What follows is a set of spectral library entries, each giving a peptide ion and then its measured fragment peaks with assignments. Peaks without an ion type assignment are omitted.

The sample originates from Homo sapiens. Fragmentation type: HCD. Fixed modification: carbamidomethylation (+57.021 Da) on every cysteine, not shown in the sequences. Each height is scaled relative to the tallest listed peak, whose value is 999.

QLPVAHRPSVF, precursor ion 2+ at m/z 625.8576
110.0723	41	imm(H)
120.0817	41	imm(F)
166.0871	47	y1
169.1345	326	int PV-28
197.1298	397	int PV
214.1562	326	a2
224.1407	181	b2-18
225.1246	25	b2-17
242.1512	58	b2
268.1672	79	int PVA
294.1707	27	y5-18^2+
322.1770	62	b3-17
339.2059	25	b3
365.2070	41	int AHR
371.7068	37	y6^2+
405.2272	31	int PVAH
407.2238	77	y7^2+
421.2496	52	b4-17
449.2422	49	y4
456.7605	41	y8^2+
505.2856	308	y9^2+
561.3286	112	int PVAHR
588.3190	25	y5-17
605.3441	145	y5
616.8530	49	precursor-18^2+
617.3461	126	precursor-17^2+
742.4045	302	y6
785.4442	29	b7-17
813.4412	556	y7
912.5126	132	y8
992.5415	26	y9-17
1009.5632	999	y9
Estimated probability: 99%

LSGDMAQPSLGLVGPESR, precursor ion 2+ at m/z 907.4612
101.0715	66	imm(Q)
102.0556	24	imm(E)
104.0535	27	imm(M)
175.1193	139	y1
201.1239	69	b2
260.0890	23	int SGD
262.1514	47	y2
373.1722	71	b4
375.1338	25	int GDMA
504.2133	46	b5
545.2690	177	y5
575.2504	68	b6
611.3350	23	y12-18^2+
644.3373	66	y6
685.3003	26	b7-18
703.3093	88	b7
757.4200	27	y7
814.4441	149	y8
898.4592	55	precursor-18^2+
1014.5635	27	y10
1111.6125	999	y11
1239.6707	121	y12
1310.7074	111	y13
Estimated probability: 99%

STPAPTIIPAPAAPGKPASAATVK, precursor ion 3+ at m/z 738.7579
129.1030	239	y1-18
130.0870	41	y1-17
147.1137	55	y1
189.0876	51	b2
240.1353	282	int APA
244.1304	119	int AAT
246.1839	41	y2
268.1304	187	b3-18
270.1451	41	int TPA
283.1773	216	int PGK
294.1833	749	int PTI-18
312.1934	681	int PTI
337.1883	65	int PAPA
339.1685	134	b4-18
347.2308	46	y3
357.1780	112	b4
380.2310	147	int PGKP
408.2262	397	int PAPAA
425.2777	280	int PTII
480.2834	172	int PAPTI
513.8056	140	y11^2+
593.3701	180	int PAPTII
633.3695	645	y14^2+
717.4151	878	y16^2+
717.9131	999	y16^2+ 13C
744.4277	583	y8
773.9564	347	y17^2+
830.4904	111	y18^2+
872.5323	51	y9
929.5413	148	y10
1026.5997	822	y11
1097.6390	60	y12
1265.7299	263	y14
1433.8234	353	y16
1434.8229	407	y16 13C
Estimated probability: 99%

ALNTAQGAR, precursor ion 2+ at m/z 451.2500
157.1346	720	a2
175.1203	61	y1
185.1298	240	b2
188.1037	49	int NT-28
216.0995	57	int NT
246.1572	28	y2
299.1734	41	b3
303.1796	65	y3
350.1835	118	y7-18^2+
350.6785	114	y7-17^2+
400.2200	30	b4
407.2141	28	y8-17^2+
431.2375	246	y4
502.2753	466	y5
603.3243	374	y6
699.3579	178	y7-18
700.3438	297	y7-17
717.3683	999	y7
Estimated probability: 99%